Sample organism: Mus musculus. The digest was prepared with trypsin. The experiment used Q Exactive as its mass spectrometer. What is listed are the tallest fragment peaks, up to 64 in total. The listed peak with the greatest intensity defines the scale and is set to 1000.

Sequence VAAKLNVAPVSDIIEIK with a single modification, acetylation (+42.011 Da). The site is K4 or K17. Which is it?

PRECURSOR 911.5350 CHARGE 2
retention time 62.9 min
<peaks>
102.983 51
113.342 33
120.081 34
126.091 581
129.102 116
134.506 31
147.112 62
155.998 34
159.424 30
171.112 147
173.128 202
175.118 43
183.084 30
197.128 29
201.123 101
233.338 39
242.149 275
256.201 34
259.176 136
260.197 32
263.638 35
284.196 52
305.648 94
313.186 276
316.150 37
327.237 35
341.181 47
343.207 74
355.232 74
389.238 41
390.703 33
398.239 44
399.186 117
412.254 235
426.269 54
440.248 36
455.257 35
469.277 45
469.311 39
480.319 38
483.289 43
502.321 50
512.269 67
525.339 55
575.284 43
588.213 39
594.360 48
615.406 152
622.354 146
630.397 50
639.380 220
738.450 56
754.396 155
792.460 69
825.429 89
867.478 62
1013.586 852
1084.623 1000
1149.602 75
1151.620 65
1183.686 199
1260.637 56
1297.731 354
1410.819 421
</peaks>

Localization to K4 is in line with y9 at 1013.586, y10 at 1084.623 and y13 at 1410.819; localization to K17 is not. VAAK(+42.01)LNVAPVSDIIEIK, with K4 as the site.

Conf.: 99%
Peak identities: y10 at 1084.623, y9 at 1013.586, imm. K(ac)-NH3 at 126.091, y13 at 1410.819, y12 at 1297.731, internal AAK(+42.01) at 313.186, b3 at 242.149, b4 at 412.254, b6 at 639.380, y11 at 1183.686, y5 at 615.406, b2 at 171.112, b6-NH3 at 622.354, internal PVSD at 399.186, y1-H2O at 129.102, internal AK(+42.01)L at 355.232, b8-NH3 at 792.460, internal PVSDI at 512.269, y1 at 147.112, b7 at 738.450, b5 at 525.339, internal AAK(+42.01)L at 426.269, internal K(+42.01)L at 284.196, y4 at 502.321, internal AK(+42.01)LN at 469.277, internal K(+42.01)LN at 398.239, y3 at 389.238, internal SDI at 316.150, internal K(+42.01)L-CO at 256.201, y2 at 260.197, internal PV at 197.128